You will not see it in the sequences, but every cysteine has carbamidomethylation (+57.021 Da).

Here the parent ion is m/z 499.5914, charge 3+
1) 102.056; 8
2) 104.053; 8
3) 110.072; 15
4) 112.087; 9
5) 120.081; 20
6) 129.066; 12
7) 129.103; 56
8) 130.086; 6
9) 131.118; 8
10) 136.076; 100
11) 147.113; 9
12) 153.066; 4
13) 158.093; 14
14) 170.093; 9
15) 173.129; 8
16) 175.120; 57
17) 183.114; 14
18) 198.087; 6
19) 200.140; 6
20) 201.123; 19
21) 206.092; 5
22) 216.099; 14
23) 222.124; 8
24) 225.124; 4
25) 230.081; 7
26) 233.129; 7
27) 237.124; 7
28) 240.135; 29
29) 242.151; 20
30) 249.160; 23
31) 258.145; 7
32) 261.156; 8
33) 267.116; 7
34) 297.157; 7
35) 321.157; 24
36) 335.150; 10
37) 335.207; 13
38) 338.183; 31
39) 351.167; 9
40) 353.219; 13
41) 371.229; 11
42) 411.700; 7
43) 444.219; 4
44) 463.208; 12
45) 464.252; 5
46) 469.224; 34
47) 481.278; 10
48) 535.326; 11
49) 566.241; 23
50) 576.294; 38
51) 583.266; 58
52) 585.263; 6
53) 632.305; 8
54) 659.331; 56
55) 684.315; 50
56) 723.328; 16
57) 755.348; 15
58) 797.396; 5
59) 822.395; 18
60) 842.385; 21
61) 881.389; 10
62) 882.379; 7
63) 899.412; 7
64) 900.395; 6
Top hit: EKLQVGSATNMYR
Conf.: very strong, 99%
Modified residues: none
Calculated mass: 1495.7453 Da
Mass error: +4.7 ppm
Protein match: Selenium metabolism protein YedF (HMPREF9195_00115, A0AA87TG10)
Residues: 175-187
Observed mass: 1495.752 Da
Peak labels:
1) 102.056; 8 a(1)
2) 104.053; 8 imm(M)
3) 110.072; 15 unknown
4) 112.087; 9 imm(R-NH3)
5) 120.081; 20 unknown
6) 129.066; 12 unknown
7) 129.103; 56 unknown
8) 130.086; 6 unknown
9) 131.118; 8 unknown
10) 136.076; 100 imm(Y)
11) 147.113; 9 unknown
12) 153.066; 4 unknown
13) 158.093; 14 y(1)-NH3
14) 170.093; 9 unknown
15) 173.129; 8 unknown
16) 175.120; 57 y(1)
17) 183.114; 14 unknown
18) 198.087; 6 int. TN-H2O
19) 200.140; 6 unknown
20) 201.123; 19 unknown
21) 206.092; 5 unknown
22) 216.099; 14 int. TN
23) 222.124; 8 unknown
24) 225.124; 4 unknown
25) 230.081; 7 unknown
26) 233.129; 7 unknown
27) 237.124; 7 unknown
28) 240.135; 29 b(2)-H2O
29) 242.151; 20 int. LQ
30) 249.160; 23 unknown
31) 258.145; 7 b(2)
32) 261.156; 8 unknown
33) 267.116; 7 unknown
34) 297.157; 7 unknown
35) 321.157; 24 y(2)-NH3
36) 335.150; 10 unknown
37) 335.207; 13 unknown
38) 338.183; 31 y(2)
39) 351.167; 9 unknown
40) 353.219; 13 b(3)-H2O
41) 371.229; 11 b(3)
42) 411.700; 7 unknown
43) 444.219; 4 unknown
44) 463.208; 12 unknown
45) 464.252; 5 unknown
46) 469.224; 34 y(3)
47) 481.278; 10 b(4)-H2O
48) 535.326; 11 unknown
49) 566.241; 23 y(4)-NH3
50) 576.294; 38 unknown
51) 583.266; 58 y(4)
52) 585.263; 6 unknown
53) 632.305; 8 unknown
54) 659.331; 56 unknown
55) 684.315; 50 y(5)
56) 723.328; 16 unknown
57) 755.348; 15 y(6)
58) 797.396; 5 unknown
59) 822.395; 18 unknown
60) 842.385; 21 y(7)
61) 881.389; 10 y(8)-H2O
62) 882.379; 7 y(8)-NH3
63) 899.412; 7 y(8)
64) 900.395; 6 unknown

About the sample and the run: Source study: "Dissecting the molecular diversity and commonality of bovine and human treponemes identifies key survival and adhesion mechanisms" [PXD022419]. Sample details: material: cell pellet. The protease here was trypsin. The instrument in this experiment was Q Exactive.